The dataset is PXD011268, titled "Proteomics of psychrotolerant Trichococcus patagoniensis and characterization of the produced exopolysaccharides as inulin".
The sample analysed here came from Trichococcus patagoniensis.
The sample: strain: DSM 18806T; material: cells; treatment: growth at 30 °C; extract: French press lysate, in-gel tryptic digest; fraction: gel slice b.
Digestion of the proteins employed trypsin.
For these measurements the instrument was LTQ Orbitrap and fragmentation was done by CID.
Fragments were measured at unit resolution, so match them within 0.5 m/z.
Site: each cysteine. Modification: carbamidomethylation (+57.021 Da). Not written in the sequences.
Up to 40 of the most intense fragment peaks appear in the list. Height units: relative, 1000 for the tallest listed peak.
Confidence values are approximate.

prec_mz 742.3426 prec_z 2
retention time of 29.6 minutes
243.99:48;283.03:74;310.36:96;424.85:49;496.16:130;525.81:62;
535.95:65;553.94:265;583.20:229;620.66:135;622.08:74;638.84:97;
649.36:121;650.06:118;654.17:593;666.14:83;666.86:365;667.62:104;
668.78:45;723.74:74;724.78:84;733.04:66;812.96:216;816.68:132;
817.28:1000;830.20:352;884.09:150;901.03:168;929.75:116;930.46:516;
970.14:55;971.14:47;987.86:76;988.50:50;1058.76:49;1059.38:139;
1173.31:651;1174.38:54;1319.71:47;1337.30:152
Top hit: FYNELYASDAYK (confident)
Elemental formula: C70H94N14O22 | Precursor error: +2.7 ppm | Explained intensity: 73% | Species: Trichococcus patagoniensis
Annotation:
817.28: y7+
1173.31: y10+
654.17: y6+
930.46: y8+
666.86: b5+
830.20: b6+
553.94: b4+
583.20: y5+
1337.30: b11+
884.09: b7-NH3+
1059.38: y9+
496.16: y4+
649.36: b5-H2O+
650.06: b5-NH3+
283.03: a2+
535.95: b4-H2O+
970.14: b8-H2O+
988.50: b8+
424.85: b3+